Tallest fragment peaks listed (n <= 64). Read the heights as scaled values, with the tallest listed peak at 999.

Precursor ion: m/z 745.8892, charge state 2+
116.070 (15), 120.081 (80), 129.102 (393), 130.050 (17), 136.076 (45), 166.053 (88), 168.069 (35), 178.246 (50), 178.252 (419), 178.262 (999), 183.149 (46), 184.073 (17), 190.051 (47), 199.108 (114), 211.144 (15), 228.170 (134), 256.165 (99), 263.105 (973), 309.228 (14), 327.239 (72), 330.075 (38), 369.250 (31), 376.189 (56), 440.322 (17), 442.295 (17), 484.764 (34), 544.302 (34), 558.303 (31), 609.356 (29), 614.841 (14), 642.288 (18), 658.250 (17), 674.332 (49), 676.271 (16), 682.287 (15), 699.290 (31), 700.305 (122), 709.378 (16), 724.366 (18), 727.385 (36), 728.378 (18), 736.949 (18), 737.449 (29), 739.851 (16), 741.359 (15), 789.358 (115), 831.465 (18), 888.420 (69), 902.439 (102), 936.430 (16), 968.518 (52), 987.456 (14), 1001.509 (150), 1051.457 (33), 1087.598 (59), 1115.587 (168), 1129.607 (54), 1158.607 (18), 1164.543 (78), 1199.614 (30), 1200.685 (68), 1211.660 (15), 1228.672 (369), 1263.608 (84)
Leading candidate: VKVLDFEHFLPM(+15.99)
Certainty: almost certain
Other possibilities: nothing close
Molecular formula: C71H107N15O18S
Monoisotopic mass: 1489.7639 Da
Precursor mass error: -0.1 ppm
Backbone bonds with an ion: 10 of 11
Source protein: Myosin light polypeptide 6 (MYL6, P60660)
Location: 62-73
Organism: Homo sapiens
Neutral mass: 1489.764 Da
Residues whose order the peaks leave open: V1-K2
Fragment matches: 120.08 (imm. F); 166.05 (y1); 199.11 (y2-CH4SO); 211.14 (b2-NH3); 228.17 (b2); 263.11 (y2); 309.23 (b3-H2O); 327.24 (b3); 376.19 (y3); 440.32 (b4); 484.76 (b8(2+)); 558.30 (b9(2+)); 614.84 (b10(2+)); 789.36 (y6); 831.47 (b7); 936.43 (y7); 968.52 (b8); 987.46 (y8-CH4SO); 1051.46 (y8); 1087.60 (a9); 1115.59 (b9); 1164.54 (y9); 1199.61 (y10-CH4SO); 1228.67 (b10); 1263.61 (y10)

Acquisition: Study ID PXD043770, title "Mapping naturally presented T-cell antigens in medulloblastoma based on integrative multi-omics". Sample from Homo sapiens. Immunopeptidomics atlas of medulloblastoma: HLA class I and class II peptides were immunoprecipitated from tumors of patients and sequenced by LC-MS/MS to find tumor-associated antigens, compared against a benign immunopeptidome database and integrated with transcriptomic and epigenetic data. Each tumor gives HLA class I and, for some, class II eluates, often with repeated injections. Sample conditions: material: brain tumor tissue; clinical group: medulloblastoma; extract: HLA class II immunoprecipitation (Tü39 and L243). Note that the peptides were measured with no protease digestion. Recorded with HCD fragmentation (instrument: Orbitrap Fusion Lumos).